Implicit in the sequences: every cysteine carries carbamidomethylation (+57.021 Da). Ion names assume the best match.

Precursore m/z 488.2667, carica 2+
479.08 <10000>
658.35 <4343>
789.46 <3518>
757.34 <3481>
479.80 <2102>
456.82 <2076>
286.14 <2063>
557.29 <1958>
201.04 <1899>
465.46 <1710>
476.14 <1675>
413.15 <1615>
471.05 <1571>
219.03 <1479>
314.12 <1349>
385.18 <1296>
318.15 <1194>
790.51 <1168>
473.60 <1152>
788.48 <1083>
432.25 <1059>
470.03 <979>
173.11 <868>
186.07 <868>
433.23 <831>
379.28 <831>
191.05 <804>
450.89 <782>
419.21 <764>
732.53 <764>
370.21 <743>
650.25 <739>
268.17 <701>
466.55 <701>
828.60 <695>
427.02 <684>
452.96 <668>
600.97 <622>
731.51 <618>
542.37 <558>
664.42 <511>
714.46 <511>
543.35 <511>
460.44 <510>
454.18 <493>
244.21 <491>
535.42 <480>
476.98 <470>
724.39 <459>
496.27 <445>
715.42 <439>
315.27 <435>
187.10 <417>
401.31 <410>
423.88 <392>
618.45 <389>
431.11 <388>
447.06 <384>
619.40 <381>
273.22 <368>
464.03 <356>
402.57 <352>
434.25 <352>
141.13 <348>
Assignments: 557.29 (y6) | 658.35 (y7 +T) | 757.34 (y8 +V) | 379.28 (y8^2) | 219.03 (b2 +AF) | 318.15 (b3 +V) | 419.21 (b4 +T) | 476.14 (b5 +G) | 401.31 (b4-18) | 191.05 (a2) | 201.04 (b2-18 or y2-17) | 479.08 (parent-18^2) | 476.98 (b5 iso1)
Assignment: AFVTGNAPAK, good, 95%
Chemical formula: C44H70N12O13; Theoretical neutral mass: 974.5185 Da; Precursor error: +0.3 ppm; Bonds covered: 4 of 9; Precursor neutral mass: 974.519 Da

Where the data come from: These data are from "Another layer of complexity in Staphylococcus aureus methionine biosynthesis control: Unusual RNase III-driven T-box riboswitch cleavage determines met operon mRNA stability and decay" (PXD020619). The sample was taken from Staphylococcus aureus subsp. aureus str. Newman. Sample conditions: strain: Newman; material: cells; medium: chemically defined medium without methionine; treatment: methionine addition after methionine deprivation; dose: 10 mM methionine; time: 60 min after methionine addition; method: Orbitrap Elite, label-free. The protease used was trypsin. Fragmentation | CID. Fragment m/z values are accurate only to about 0.5.